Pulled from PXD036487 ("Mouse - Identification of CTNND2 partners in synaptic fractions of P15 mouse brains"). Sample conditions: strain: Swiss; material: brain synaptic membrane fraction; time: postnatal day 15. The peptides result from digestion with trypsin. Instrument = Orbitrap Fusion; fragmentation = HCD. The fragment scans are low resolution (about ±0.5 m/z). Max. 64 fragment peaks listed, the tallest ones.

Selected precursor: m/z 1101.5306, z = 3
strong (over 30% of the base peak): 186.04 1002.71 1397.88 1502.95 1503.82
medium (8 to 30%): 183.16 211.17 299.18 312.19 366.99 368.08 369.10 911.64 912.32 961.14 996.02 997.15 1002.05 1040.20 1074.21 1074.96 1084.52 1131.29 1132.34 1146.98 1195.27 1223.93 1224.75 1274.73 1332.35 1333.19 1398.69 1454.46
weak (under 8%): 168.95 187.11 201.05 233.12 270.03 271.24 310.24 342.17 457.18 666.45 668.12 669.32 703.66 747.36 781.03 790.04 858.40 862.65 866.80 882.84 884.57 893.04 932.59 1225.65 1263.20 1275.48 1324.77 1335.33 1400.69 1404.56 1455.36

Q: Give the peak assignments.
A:
m/z 186.04: b2
m/z 299.18: b3
m/z 781.03: b15-H2O 2+
m/z 911.64: y15 2+
m/z 912.32: b17 2+
m/z 961.14: y16 2+
m/z 1040.20: y27 3+
m/z 1074.21: y18 2+
m/z 1131.29: y19 2+
m/z 1223.93: y21 2+
m/z 1274.73: y22 2+ or b23-H2O 2+
m/z 1324.77: y11
m/z 1332.35: y23 2+
m/z 1397.88: y24 2+
m/z 1454.46: y25 2+
m/z 1502.95: y26 2+

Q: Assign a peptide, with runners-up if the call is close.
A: ANIPIMDTGENPEVPFPRDMIDLEANFEK [confident, 99%]

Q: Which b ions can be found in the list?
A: b2, b3 and b17.